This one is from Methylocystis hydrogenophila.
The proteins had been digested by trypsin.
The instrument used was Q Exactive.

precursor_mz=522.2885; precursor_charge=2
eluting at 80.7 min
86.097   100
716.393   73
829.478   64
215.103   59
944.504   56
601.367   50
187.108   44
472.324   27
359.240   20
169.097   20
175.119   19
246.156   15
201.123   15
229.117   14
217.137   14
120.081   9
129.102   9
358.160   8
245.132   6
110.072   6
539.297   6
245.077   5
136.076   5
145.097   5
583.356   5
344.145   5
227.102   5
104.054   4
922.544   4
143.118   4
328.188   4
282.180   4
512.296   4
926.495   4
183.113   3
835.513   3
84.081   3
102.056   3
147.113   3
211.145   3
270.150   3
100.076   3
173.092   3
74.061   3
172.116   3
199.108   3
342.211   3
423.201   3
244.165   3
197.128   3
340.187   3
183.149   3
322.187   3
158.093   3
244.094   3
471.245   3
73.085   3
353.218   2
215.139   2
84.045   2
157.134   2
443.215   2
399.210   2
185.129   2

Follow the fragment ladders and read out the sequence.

From precursor m/z 522.2885 and charge 2+, the neutral mass comes to 1042.562 Da.

y-ion ladder, read starting at the C-terminus, from H2O plus a proton (19.018):
y1 175.119: +156.101 = R
y2 246.156: +71.037 = A
y3 359.240: +113.084 = L/I
y4 472.324: +113.084 = L/I
y5 601.367: +129.043 = E
y6 716.393: +115.026 = D
y7 829.478: +113.085 = L/I
y8 944.504: +115.026 = D
What is left from the last y ion to MH+: 99.07 = V

We read the b series from the N-terminus, starting from a proton (1.007):
b2 215.103: +214.096 = possibly D + V (order not shown)
b3 328.188: +113.085 = L/I
b4 443.215: +115.027 = D

Peptide matched to the spectrum: VDLDELLAR, computed mass 1042.566 Da. The mass differences alone cannot distinguish L from I.

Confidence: very strong
Identified fragments: Imm-L/I 86.097; y6 716.393; y7 829.478; b2 215.103; y8 944.504; y5 601.367; a2 187.108; y4 472.324; y3 359.240; y1 175.119; y2 246.156; int. DL-CO 201.123; int. DL 229.117; int. LDE 358.160; int. DE 245.077; y5-H2O 583.356; int. DLD 344.145; b3 328.188; y8-H2O 926.495; Imm-E 102.056; y3-NH3 342.211; y1-NH3 158.093; int. LDEL 471.245; Imm-E-H2O 84.045; int. LA-CO 157.134; b4 443.215; int. LA 185.129